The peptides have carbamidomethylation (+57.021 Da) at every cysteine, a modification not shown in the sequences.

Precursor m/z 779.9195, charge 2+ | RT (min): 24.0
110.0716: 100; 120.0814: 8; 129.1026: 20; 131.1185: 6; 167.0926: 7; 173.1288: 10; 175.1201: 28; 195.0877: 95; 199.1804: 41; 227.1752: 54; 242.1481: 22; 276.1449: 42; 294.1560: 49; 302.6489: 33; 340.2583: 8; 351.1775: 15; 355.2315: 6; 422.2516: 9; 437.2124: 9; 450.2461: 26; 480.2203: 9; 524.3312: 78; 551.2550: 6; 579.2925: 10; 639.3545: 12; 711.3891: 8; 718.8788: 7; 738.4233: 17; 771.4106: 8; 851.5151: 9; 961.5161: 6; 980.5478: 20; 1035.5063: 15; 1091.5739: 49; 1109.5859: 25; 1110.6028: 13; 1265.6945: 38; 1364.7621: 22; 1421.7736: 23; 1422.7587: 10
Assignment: HGVGVEEIVDHVLR
ID confidence: 99%
Modified residues: none | Formula: C68H111N21O21 | Monoisotopic mass: 1557.8263 Da | Mass error: -1.2 ppm | Explained intensity: 73% | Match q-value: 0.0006 | Species: Brachypodium distachyon | Stretches of unproven order: H11-L13
What each peak is: 175.12 y1, 524.33 y4, 639.35 y5, 738.42 y6, 851.52 y7, 980.55 y8, 1109.59 y9, 1265.69 y11, 1364.76 y12, 1421.77 y13, 711.39 y13++, 195.09 b2, 294.16 b3, 351.18 b4, 450.25 b5, 579.29 b6, 1035.51 b10, 1091.57 y9-H2O, 276.14 b3-H2O, 167.09 a2, 422.25 a5, 771.41 p-NH3++, 110.07 imm(H)

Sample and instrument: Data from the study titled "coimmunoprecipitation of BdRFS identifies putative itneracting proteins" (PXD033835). The origin of the sample is Brachypodium distachyon. The sample: material: leaf; health: healthy; extract: co-immunoprecipitation eluate, in-gel trypsin digest. Peptides were generated by digestion with trypsin. The fragmentation method was HCD, and the measurements were made on Q Exactive HF.